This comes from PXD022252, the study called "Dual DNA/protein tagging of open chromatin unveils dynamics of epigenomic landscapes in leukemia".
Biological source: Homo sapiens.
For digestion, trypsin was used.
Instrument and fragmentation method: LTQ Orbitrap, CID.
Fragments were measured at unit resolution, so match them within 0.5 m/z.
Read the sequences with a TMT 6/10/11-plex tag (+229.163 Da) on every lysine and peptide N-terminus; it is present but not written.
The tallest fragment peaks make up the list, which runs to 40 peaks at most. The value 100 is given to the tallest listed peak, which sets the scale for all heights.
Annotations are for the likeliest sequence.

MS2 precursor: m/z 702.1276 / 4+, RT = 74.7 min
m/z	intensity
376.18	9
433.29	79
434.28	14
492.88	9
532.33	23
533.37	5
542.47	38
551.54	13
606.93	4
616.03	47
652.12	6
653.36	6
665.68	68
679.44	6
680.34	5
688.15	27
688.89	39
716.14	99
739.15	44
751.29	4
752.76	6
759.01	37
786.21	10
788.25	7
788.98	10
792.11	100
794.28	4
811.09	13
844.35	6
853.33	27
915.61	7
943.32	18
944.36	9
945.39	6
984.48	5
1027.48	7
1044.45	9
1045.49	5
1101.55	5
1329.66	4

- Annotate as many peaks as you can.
  376.18	y1
433.29	y2
434.28	y2 isotope
532.33	y3
533.37	y3 isotope
551.54	b9^2+
616.03	b10^2+
665.68	b11^2+
679.44	y4
688.15	y10^2+
716.14	b12^2+
739.15	y11^2+
786.21	b6
788.25	y12^2+
794.28	y5
853.33	y13^2+
915.61	b7
984.48	b8-H2O
1101.55	b9
1329.66	b11

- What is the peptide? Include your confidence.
  IVSGEAESVEVTPENLQDFVGK
Conf.: secure, 99%
Not ruled out: none

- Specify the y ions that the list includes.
  y1, y2, y3, y4, y5, y10, y11, y12 and y13.

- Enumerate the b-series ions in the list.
  b6, b7, b9, b10, b11 and b12.

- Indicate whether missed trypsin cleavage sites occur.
  No site was missed.